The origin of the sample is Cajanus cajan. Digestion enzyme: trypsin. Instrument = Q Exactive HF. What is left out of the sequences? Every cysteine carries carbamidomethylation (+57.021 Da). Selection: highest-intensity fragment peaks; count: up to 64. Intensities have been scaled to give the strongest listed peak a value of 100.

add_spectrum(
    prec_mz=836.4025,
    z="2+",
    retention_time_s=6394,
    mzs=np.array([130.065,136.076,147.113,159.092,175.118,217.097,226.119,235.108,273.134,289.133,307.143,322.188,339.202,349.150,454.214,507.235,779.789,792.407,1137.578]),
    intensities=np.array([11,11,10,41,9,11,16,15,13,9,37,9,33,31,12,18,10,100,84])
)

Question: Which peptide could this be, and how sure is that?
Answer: FSNWPTFPQLFCK
P(correct): 99%

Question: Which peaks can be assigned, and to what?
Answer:
m/z 147.11: y1
m/z 159.09: imm W
m/z 217.10: b2-H2O
m/z 226.12: int(PQ)
m/z 235.11: b2
m/z 289.13: y2-H2O
m/z 307.14: y2
m/z 339.20: int(PQL)
m/z 349.15: b3
m/z 454.21: y3
m/z 792.41: y6
m/z 1137.58: y9

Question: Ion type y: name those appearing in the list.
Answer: y1, y2, y3, y6 and y9.